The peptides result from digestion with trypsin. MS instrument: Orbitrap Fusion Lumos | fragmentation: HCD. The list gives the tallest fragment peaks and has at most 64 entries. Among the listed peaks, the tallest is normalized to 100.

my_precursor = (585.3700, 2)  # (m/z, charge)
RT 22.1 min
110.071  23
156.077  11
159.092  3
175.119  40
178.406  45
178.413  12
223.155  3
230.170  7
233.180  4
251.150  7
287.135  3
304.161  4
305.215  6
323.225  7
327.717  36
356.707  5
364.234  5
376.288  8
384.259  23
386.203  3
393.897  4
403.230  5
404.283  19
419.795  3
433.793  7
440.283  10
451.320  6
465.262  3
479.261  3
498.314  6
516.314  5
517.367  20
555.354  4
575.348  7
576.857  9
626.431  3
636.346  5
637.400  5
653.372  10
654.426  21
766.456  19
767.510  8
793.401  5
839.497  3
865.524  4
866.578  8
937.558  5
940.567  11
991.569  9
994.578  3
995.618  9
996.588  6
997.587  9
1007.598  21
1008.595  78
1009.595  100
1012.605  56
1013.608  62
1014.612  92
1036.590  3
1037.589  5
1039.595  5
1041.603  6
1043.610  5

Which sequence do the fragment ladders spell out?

The 2+ precursor ion, m/z 585.3700, has neutral mass 1168.725 Da.

Series: y; read from: C-terminus; start: water plus a proton (19.018):
y1 175.119: +156.101 = R
y2 304.161: +129.042 = E
y3 403.230: +99.069 = V
y4 516.314: +113.084 = L/I
y5 653.372: +137.058 = H
y6 766.456: +113.084 = L/I
Delta mass, final y ion to intact peptide (MH+): 403.28 = V with the terminal +304.21

b series, reading in from the N-terminus, initial value a proton (1.007):
b1 404.283: +403.276 = V with the terminal +304.21
b2 517.367: +113.084 = L/I
b3 654.426: +137.059 = H
b4 767.510: +113.084 = L/I
b5 866.578: +99.068 = V
b6 995.618: +129.040 = E
Between the last b ion and the whole peptide (MH+ - H2O): 156.10 = R

The matching sequence is (+304.21)-VIHLVER, which has a calculated mass of 1168.725 Da. These steps cannot tell L from I.

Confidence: 0.99
Matched peaks:
| m/z | ion |
|---|---|
| 110.071 | imm. H |
| 175.119 | y1 |
| 287.135 | y2-NH3 |
| 304.161 | y2 |
| 305.215 | whole tag |
| 364.234 | int. IHL |
| 376.288 | a1 |
| 384.259 | b4^2 |
| 386.203 | y3-NH3 |
| 403.230 | y3 |
| 404.283 | b1 |
| 433.793 | b5^2 |
| 479.261 | int. HLVE |
| 498.314 | b6^2 |
| 516.314 | y4 |
| 517.367 | b2 |
| 576.857 | precursor-NH3^2 |
| 626.431 | a3 |
| 636.346 | y5-NH3 |
| 653.372 | y5 |
| 654.426 | b3 |
| 766.456 | y6 |
| 767.510 | b4 |
| 866.578 | b5 |
| 995.618 | b6 |